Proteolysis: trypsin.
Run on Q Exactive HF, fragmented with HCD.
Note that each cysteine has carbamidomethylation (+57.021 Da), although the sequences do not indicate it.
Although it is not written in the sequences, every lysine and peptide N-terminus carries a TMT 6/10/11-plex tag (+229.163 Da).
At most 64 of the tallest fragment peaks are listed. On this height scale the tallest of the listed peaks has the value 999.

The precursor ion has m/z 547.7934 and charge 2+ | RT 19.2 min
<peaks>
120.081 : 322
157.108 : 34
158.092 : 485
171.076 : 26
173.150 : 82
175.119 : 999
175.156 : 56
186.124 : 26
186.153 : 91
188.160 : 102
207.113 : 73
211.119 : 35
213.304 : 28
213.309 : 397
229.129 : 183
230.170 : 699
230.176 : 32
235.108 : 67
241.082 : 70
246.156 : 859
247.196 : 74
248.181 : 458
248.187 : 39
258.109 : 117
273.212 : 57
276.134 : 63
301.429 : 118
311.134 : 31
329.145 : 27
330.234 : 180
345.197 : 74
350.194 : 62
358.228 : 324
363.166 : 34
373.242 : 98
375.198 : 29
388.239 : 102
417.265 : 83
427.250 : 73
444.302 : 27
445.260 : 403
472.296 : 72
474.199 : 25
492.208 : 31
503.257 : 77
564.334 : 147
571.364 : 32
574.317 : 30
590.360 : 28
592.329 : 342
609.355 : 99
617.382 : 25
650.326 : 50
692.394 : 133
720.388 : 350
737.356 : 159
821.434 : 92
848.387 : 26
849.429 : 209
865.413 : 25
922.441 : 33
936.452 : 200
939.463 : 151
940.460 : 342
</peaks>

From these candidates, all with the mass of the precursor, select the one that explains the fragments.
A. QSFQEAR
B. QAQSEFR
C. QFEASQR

A, that is, QSFQEAR. The number of matched b and y ions is 11 for A, 3 for B and 3 for C.

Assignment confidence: firm
Annotated peaks:
| m/z | ion |
|---|---|
| 120.081 | Imm-F |
| 157.108 | y1-H2O |
| 158.092 | y1-NH3 |
| 175.119 | y1 |
| 207.113 | internal SF-CO |
| 229.129 | y2-NH3 |
| 230.170 | cleaved tag |
| 235.108 | internal SF |
| 246.156 | y2 |
| 258.109 | internal QE |
| 276.134 | internal FQ |
| 311.134 | internal QEA-H2O |
| 329.145 | internal QEA |
| 330.234 | a1 |
| 358.228 | b1 |
| 363.166 | internal SFQ |
| 375.198 | y3 |
| 417.265 | a2 |
| 427.250 | b2-H2O |
| 445.260 | b2 |
| 492.208 | internal SFQE |
| 503.257 | y4 |
| 564.334 | a3 |
| 574.317 | b3-H2O |
| 592.329 | b3 |
| 650.326 | y5 |
| 692.394 | a4 |
| 720.388 | b4 |
| 737.356 | y6 |
| 821.434 | a5 |
| 849.429 | b5 |